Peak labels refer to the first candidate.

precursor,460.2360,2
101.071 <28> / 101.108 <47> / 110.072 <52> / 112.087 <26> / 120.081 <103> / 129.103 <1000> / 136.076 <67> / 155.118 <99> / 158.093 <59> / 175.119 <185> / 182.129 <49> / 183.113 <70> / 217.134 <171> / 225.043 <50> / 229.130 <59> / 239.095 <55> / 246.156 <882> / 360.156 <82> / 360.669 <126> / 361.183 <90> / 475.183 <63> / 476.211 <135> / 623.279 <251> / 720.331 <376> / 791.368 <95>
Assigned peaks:
  175.119 y(1)
  246.156 y(2)
  361.183 y(3)
  476.211 y(4)
  623.279 y(5)
  720.331 y(6)
  360.669 y(6)^2
  791.368 y(7)
  158.093 y(1)-NH3
  229.130 y(2)-NH3
  182.129 b(2)-H2O
  183.113 b(2)-NH3
  101.108 a(1)
  360.156 internal PFD
  475.183 internal PFDD
  112.087 immonium R-NH3
  120.081 immonium F
Candidates: {"KAPFDDAR": "99%"}
Modifications: none; Formula: C40H62N12O13; Mass error: +1.6 ppm; Precursor neutral mass: 918.457 Da; Order not shown by the fragments: none

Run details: Cleaved with trypsin. For these measurements the instrument was Q Exactive.